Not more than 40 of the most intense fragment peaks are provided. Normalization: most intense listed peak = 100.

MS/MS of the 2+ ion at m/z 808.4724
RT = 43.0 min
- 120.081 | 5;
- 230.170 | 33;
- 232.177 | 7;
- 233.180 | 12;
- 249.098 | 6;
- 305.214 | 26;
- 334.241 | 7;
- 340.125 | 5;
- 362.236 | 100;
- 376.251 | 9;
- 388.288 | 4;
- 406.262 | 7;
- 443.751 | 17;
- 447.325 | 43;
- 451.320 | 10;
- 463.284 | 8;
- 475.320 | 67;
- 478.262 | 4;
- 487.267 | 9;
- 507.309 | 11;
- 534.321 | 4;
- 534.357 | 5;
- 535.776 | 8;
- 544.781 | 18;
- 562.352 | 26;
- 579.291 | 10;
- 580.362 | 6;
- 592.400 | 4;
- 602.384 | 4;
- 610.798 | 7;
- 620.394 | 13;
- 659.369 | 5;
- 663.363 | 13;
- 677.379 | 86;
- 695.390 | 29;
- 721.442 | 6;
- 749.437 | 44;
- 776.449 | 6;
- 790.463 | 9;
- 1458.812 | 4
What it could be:
1. (+304.21)-ASAELFNQK(+304.21), probability 0.90
Elemental formula: C60[13C]14H120N14[15N]4O21
Monoisotopic mass: 1614.9227 Da
Error: +4.7 ppm
Share of listed intensity explained: 15%
Backbone bonds with an ion: 6 of 8
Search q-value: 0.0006
From protein: Hydroxymethylglutaryl-CoA synthase, cytoplasmic (Hmgcs1, P17425)
Precursor neutral mass: 1614.930 Da
Explained peaks: imm(F) at 120.081 | intact tag at 305.214 | b(1) at 376.251 | y(1) at 451.320 | b(2) at 463.284 | b(3) at 534.321 | y(2)-NH3 at 562.352 | b(4) at 663.363 | b(5) at 776.449

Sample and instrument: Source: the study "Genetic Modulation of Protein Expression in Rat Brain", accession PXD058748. Sample from Rattus norvegicus. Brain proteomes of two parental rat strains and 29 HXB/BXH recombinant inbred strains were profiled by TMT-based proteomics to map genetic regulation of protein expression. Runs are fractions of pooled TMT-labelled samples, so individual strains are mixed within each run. Digested with trypsin. Data were collected with HCD fragmentation on Orbitrap Fusion.